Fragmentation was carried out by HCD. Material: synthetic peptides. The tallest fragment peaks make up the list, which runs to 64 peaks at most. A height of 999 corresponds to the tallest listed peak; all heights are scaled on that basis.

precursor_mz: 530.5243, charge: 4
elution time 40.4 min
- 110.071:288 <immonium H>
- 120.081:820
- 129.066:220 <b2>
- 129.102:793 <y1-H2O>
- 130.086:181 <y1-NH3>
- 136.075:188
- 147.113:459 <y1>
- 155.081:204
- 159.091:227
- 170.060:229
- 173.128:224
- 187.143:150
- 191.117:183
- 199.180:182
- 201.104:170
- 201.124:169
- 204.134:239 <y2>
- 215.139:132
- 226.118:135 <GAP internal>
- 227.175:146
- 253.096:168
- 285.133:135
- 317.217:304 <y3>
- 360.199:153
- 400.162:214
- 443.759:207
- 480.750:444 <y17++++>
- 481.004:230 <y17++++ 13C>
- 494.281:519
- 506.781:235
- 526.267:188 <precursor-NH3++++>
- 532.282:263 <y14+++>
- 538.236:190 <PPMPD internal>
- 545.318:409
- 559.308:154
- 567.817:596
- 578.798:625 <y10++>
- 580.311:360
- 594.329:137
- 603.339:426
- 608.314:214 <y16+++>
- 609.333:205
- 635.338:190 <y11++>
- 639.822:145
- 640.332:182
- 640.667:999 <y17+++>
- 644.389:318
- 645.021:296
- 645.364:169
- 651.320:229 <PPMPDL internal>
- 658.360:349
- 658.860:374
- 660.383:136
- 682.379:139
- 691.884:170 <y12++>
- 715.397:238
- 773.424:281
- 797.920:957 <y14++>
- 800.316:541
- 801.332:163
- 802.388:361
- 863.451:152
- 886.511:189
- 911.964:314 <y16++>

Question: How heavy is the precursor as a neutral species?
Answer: M = (m/z − 1.00728) × 4 = 2118.068 Da.

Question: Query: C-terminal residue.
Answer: K = lysine.

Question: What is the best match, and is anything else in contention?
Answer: AGAPPMPDLLGHRIC(cam)TDIGK - confident
Looks chimeric with: FHDPSSELAFTLEVGKGGAR, charge 4, m/z 530.27; its peaks: 285.133: b2, 360.199: y4, 400.162: b3, 545.318: y6, 773.424: y8, 800.316: b7, 886.511: y9